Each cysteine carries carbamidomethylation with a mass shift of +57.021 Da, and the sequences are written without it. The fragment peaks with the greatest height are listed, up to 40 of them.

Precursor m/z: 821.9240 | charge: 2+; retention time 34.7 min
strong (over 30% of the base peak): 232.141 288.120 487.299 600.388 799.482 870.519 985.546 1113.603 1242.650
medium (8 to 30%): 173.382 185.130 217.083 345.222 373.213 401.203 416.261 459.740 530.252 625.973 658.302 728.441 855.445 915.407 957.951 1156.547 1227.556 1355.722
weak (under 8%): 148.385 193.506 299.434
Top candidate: SEALEQN(deam)AAQIAAIGR (0.99)
Mods: deamidation on N7 | Calculated monoisotopic mass: 1641.8322 Da | Precursor error: +0.8 ppm | Bond coverage: 13 of 15 | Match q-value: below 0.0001 | Protein match: DNA recombination protein RmuC (rmuC, A0A0D8FXR2) | Protein positions: 336-351 | Taxon: Ferrimicrobium acidiphilum | Stretches of unproven order: S1-E2, G15-R16
Annotation: y2 = 232.14 | y3 = 345.22 | y4 = 416.26 | y5 = 487.30 | y6 = 600.39 | y7 = 728.44 | y8 = 799.48 | y9 = 870.52 | y10 = 985.55 | y11 = 1113.60 | y12 = 1242.65 | y13 = 1355.72 | b2 = 217.08 | b3 = 288.12 | b4 = 401.20 | b5 = 530.25 | b6 = 658.30 | b9 = 915.41 | b11 = 1156.55 | AL internal = 185.13

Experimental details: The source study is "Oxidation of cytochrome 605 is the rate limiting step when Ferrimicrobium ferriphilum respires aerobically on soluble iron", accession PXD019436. Source species: Ferrimicrobium acidiphilum DSM 19497. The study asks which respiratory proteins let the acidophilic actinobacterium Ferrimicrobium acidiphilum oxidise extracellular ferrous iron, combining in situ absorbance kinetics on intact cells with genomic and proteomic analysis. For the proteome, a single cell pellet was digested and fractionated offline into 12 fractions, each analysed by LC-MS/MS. Conditions of this sample: strain: DSM 19497; material: cells. Cleaved with trypsin. Spectra were acquired by HCD fragmentation; the instrument was Orbitrap Fusion.